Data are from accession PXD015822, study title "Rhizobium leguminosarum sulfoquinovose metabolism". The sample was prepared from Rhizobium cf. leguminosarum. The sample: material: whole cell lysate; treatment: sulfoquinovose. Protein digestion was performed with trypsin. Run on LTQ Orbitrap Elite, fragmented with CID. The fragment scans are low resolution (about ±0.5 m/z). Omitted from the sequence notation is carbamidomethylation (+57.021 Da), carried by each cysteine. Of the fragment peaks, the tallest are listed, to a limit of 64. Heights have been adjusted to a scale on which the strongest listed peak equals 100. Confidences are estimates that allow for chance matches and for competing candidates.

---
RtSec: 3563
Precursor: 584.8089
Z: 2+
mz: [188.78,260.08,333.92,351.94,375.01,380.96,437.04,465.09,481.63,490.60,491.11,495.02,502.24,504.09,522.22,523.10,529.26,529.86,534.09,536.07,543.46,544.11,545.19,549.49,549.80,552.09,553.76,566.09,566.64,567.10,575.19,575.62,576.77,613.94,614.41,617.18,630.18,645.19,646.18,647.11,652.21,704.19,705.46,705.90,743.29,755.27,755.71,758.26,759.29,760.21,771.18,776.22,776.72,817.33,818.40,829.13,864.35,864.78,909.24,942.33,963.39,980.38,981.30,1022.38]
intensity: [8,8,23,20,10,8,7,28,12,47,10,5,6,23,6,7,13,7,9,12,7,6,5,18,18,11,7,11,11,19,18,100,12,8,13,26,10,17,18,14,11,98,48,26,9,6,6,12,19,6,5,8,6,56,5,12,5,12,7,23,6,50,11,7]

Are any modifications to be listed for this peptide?
None to report.

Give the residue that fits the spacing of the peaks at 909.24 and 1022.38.
They sit 113.14 apart, and that matches leucine or isoleucine (L/I) (residue mass 113.08).

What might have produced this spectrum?
STYLSIEDIK (0.99)

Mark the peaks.
575.62 = precursor-H2O++, 704.19 = y6, 817.33 = y7, 980.38 = y8, 490.60 = y8++, 465.09 = b4, 617.18 = y5, 333.92 = b3-H2O, 504.09 = y4, 351.94 = b3, 981.30 = y8 M+1, 552.09 = b5, 375.01 = y3, 534.09 = b5-H2O, 776.22 = b7-H2O, 260.08 = y2, 1022.38 = b9, 437.04 = a4, 909.24 = b8, 963.39 = y8-NH3, 818.40 = y7 M+1

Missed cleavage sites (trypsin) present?
None.

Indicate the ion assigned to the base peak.
m/z 575.62 is precursor-H2O++: the whole peptide after loss of water.

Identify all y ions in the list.
y2, y3, y4, y5, y6, y7 and y8.

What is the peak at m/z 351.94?
Peak m/z 351.94 -> b3: the first 3 residues (STY), charge 1+.